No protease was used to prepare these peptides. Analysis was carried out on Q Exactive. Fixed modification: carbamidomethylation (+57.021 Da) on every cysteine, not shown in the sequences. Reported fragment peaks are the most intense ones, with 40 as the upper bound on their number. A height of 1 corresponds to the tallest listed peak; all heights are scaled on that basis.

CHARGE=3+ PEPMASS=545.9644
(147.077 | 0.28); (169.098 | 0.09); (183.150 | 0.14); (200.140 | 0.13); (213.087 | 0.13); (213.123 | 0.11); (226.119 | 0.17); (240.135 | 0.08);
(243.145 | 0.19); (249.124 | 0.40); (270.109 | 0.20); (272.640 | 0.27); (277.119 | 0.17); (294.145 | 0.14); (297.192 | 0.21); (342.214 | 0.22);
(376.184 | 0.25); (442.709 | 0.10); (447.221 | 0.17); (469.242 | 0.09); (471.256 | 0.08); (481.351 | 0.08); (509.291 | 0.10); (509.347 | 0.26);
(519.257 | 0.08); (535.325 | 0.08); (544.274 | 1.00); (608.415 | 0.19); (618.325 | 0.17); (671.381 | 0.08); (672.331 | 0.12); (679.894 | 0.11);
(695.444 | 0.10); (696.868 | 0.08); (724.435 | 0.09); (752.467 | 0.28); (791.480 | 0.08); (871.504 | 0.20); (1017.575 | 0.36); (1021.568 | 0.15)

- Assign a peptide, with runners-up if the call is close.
  KGPLIVSGPDGAPAKGDG (prob. 99%)

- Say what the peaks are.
  - y6, 544.27
- b8, 752.47
- y6++, 272.64
- b5, 509.35
- y4, 376.18
- int. PAK, 297.19
- int. GPD, 270.11
- b6, 608.42
- int. GAP, 226.12
- y5, 447.22
- b11, 1021.57
- int. AK, 200.14
- int. PD, 213.09
- y8, 672.33
- b7, 695.44
- y10++, 442.71
- b2-NH3, 169.10
- int. PAKGD, 469.24
- a5, 481.35
- int. APA, 240.14

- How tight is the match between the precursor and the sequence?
  Computed m/z 545.9615, giving +5.2 ppm error.

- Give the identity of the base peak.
  That peak, m/z 544.274, is y6: the last 6 residues (PAKGDG), charge 1+.